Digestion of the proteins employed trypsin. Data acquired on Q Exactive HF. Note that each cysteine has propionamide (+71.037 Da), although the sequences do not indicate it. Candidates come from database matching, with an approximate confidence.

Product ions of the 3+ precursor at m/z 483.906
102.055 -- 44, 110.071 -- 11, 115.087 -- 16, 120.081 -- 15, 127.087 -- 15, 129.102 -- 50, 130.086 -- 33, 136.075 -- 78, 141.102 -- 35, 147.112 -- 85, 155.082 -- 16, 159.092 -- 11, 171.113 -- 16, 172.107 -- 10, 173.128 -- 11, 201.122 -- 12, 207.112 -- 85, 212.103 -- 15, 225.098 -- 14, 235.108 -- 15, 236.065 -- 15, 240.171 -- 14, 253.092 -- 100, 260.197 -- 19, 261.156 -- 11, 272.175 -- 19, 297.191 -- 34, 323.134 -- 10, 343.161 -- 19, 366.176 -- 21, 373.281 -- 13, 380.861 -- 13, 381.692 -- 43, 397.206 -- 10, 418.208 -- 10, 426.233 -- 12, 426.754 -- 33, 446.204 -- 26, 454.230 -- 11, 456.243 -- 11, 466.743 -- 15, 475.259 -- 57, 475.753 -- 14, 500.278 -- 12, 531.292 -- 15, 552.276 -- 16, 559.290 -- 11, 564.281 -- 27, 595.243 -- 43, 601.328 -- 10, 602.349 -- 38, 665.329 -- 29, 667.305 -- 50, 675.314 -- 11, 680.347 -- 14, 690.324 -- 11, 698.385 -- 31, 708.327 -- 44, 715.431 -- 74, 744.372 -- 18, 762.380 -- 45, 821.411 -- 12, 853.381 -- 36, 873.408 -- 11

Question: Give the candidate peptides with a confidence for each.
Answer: AYGPGIEPTGNM(ox)VK - 0.99

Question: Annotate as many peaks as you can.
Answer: E immonium (102.055), y1-H2O (129.102), y1-NH3 (130.086), Y immonium (136.075), y1 (147.112), a2 (207.112), internal GPG (212.103), b2 (235.108), y7(2+) (381.692), internal PGIE (397.206), a5 (418.208), b5 (446.204), a6 (531.292), b6 (559.290), y5 (564.281), y6-CH4SO (601.328), y6 (665.329), y7-CH4SO (698.385), y7-H2O (744.372), y7 (762.380), y8-H2O (873.408)
Apparently also in the isolation window: DHINDIIK (2+, m/z 484.26): b2 (253.092), y2 (260.197), b3 (366.176), y3 (373.281), b5 (595.243), y5 (602.349), b6 (708.327), y6 (715.431), b7 (821.411)